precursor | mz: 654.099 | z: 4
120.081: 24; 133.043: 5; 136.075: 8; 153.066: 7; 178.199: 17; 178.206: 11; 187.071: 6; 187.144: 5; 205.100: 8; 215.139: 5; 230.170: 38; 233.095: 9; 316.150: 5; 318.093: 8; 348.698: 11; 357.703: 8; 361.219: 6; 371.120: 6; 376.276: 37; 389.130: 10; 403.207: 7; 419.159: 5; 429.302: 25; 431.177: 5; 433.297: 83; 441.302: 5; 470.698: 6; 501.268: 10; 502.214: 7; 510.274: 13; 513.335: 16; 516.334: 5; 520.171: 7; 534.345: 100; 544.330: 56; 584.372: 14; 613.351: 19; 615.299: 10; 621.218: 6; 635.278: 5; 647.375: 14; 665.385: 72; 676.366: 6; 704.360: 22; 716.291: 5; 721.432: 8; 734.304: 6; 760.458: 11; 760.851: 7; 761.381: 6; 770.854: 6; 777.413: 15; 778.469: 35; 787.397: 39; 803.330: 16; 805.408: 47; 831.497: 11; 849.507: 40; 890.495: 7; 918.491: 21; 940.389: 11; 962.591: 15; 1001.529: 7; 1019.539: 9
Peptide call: K(+229.16)ADC(+57.02)TITMADSDLLALMTGK(+229.16) [confident, 98%]
PTMs: a TMT 6/10/11-plex tag on K1, carbamidomethylation on C4 and a TMT 6/10/11-plex tag on K20
Calculated monoisotopic mass: 2612.3629 Da
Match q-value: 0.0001
Protein: Sterol carrier protein 2 (Scp2, P32020)
Position in protein: 492-511
Residues whose order the peaks leave open: K1-A2, M8-L13
Matched peaks:
120.081: 24 (none); 133.043: 5 (imm(C(cam))); 136.075: 8 (none); 153.066: 7 (none); 178.199: 17 (none); 178.206: 11 (none); 187.071: 6 (internal-AD); 187.144: 5 (internal-TI-CO); 205.100: 8 (internal-TM-CO); 215.139: 5 (internal-TI); 230.170: 38 (cleaved tag); 233.095: 9 (internal-TM); 316.150: 5 (internal-SDL); 318.093: 8 (internal-DSD); 348.698: 11 (none); 357.703: 8 (none); 361.219: 6 (none); 371.120: 6 (none); 376.276: 37 (y1); 389.130: 10 (internal-ADSD); 403.207: 7 (b5++); 419.159: 5 (internal-TMAD); 429.302: 25 (b2); 431.177: 5 (internal-DSDL); 433.297: 83 (y2); 441.302: 5 (none); 470.698: 6 (none); 501.268: 10 (b7-H2O++); 502.214: 7 (none); 510.274: 13 (b7++); 513.335: 16 (none); 516.334: 5 (a3); 520.171: 7 (none); 534.345: 100 (y3); 544.330: 56 (b3); 584.372: 14 (none); 613.351: 19 (none); 615.299: 10 (none); 621.218: 6 (none); 635.278: 5 (none); 647.375: 14 (y4-H2O); 665.385: 72 (y4); 676.366: 6 (a4); 704.360: 22 (b4); 716.291: 5 (none); 721.432: 8 (none); 734.304: 6 (none); 760.458: 11 (y5-H2O); 760.851: 7 (b12-H2O++); 761.381: 6 (none); 770.854: 6 (none); 777.413: 15 (a5); 778.469: 35 (y5); 787.397: 39 (b5-H2O); 803.330: 16 (none); 805.408: 47 (b5); 831.497: 11 (y6-H2O); 849.507: 40 (y6); 890.495: 7 (a6); 918.491: 21 (b6); 940.389: 11 (none); 962.591: 15 (y7); 1001.529: 7 (b7-H2O); 1019.539: 9 (b7)

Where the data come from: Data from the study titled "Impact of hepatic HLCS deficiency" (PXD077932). Species: Mus musculus. Sample conditions: run type: fraction series; material: liver; genotype: Hlcs floxed; time: 24 h fasted; tmt mix: eGFP-injected control and iCre-injected Hlcs liver knockout; fraction: 7. Cleavage enzyme: trypsin. How were the spectra acquired? On Orbitrap Fusion Lumos, using HCD.